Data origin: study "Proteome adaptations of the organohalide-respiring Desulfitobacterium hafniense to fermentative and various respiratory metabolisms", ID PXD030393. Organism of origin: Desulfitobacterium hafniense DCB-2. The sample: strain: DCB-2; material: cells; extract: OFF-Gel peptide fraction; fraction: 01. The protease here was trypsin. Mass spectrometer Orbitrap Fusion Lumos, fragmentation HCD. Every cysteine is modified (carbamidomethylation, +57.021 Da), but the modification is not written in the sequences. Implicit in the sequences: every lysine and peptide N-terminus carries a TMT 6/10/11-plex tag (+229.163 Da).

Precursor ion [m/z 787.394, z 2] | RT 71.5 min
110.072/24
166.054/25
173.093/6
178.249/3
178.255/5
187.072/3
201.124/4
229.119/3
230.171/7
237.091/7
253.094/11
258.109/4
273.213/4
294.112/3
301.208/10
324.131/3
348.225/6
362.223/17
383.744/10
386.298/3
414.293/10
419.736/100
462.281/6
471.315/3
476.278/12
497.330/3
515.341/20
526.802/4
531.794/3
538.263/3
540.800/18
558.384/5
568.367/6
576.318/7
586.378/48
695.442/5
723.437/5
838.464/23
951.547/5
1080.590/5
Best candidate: AITAHDLEAEGAM[Oxidation] (99%)
Modifications: oxidation on M13
Formula: C63[13C]4H109N16[15N]O24S
Calculated mass: 1572.7657 Da
Intensity explained: 87%
Protein: Formate--tetrahydrofolate ligase 1 (fhs1, Q251P8)
Position in protein: 232-244
Stretches of unproven order: none
Annotation:
110.07  immonium H
166.05  y1
173.09  y2-CH4SO
187.07  int EG
201.12  int DL-CO
229.12  int DL
230.17  cleaved tag
237.09  y2
253.09  int HD
258.11  int AEG
273.21  a1
294.11  y3
301.21  b1
324.13  int AHD
386.30  a2
414.29  b2
419.74  b6²⁺
476.28  b7²⁺
497.33  b3-H2O
515.34  b3
531.79  b8-H2O²⁺
540.80  b8²⁺
558.38  a4
568.37  b4-H2O
576.32  b9²⁺
586.38  b4
695.44  a5
723.44  b5
838.46  b6
951.55  b7
1080.59  b8